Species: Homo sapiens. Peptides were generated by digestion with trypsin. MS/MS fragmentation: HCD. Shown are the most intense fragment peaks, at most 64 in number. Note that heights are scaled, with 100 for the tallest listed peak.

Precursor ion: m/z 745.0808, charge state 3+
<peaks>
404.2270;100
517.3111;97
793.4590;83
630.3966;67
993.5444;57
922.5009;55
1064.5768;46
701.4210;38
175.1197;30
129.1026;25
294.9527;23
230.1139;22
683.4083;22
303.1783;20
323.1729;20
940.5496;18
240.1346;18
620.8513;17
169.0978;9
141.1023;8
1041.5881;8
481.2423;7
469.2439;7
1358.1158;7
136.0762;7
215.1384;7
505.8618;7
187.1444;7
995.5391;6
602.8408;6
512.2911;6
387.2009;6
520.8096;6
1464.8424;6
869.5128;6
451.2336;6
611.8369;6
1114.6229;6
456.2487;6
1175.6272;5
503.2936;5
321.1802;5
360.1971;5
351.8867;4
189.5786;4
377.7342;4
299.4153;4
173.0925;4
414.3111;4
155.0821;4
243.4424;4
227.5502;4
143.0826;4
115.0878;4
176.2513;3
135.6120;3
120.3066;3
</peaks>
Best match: KVTITGTPAATQAAQ[Deamidated]YLITQR
Est. probability: 0.99
Modifications: deamidation on Q15
Chemical formula: C98H165N27O32
Precursor mass error: +4.1 ppm
Intensity explained: 79%
Species: Homo sapiens
Order not fixed by the main ion series: K1-T7, P8-A9
Explained peaks: 175.1197 (y1); 303.1783 (y2); 404.2270 (y3); 517.3111 (y4); 630.3966 (y5); 793.4590 (y6); 922.5009 (y7); 993.5444 (y8); 1064.5768 (y9); 701.4210 (b7); 869.5128 (b9); 940.5496 (b10); 1041.5881 (b11); 620.8513 (b13++); 387.2009 (y3-NH3); 683.4083 (b7-H2O); 115.0878 (int(AA-CO)); 141.1023 (int(PA-CO)); 143.0826 (int(AA)); 155.0821 (int(AT-H2O)); 169.0978 (int(PA)); 173.0925 (int(AT)); 187.1444 (int(TI-CO)); 215.1384 (int(TI)); 230.1139 (int(TQ)); 240.1346 (int(PAA)); 469.2439 (int(PAATQ)); 136.0762 (imm(Y))